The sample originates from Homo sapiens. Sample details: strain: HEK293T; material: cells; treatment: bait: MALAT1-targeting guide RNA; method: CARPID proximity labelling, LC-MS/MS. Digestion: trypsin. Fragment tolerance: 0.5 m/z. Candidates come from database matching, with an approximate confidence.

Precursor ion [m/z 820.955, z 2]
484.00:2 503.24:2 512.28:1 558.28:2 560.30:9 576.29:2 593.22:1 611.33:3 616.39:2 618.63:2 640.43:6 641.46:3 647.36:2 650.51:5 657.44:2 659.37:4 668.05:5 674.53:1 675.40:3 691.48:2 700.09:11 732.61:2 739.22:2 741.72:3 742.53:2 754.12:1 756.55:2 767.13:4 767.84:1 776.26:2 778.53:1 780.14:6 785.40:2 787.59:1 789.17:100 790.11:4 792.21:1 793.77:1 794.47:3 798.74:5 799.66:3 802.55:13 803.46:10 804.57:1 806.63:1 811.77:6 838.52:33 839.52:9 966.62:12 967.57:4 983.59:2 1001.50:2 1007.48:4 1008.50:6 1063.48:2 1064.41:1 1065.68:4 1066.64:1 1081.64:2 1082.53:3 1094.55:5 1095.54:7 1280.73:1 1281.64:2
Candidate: LEVSM[Oxidation]VKPTPGLTPR, probability 99%
Modifications: oxidation on M5
Formula: C72H125N19O22S
Backbone bonds with an ion: 6 of 14
Source protein: Borealin (CDCA8, Q53HL2)
Observed mass: 1639.895 Da
Peak labels: 576.29 = b5, 640.43 = y6, 641.46 = y6 M+1, 650.51 = y12(2+), 657.44 = b6-H2O, 675.40 = b6, 700.09 = y13(2+), 838.52 = y8, 839.52 = y8 M+1, 966.62 = y9, 967.57 = y9 M+1, 1065.68 = y10, 1066.64 = y10 M+1, 1281.64 = y12-H2O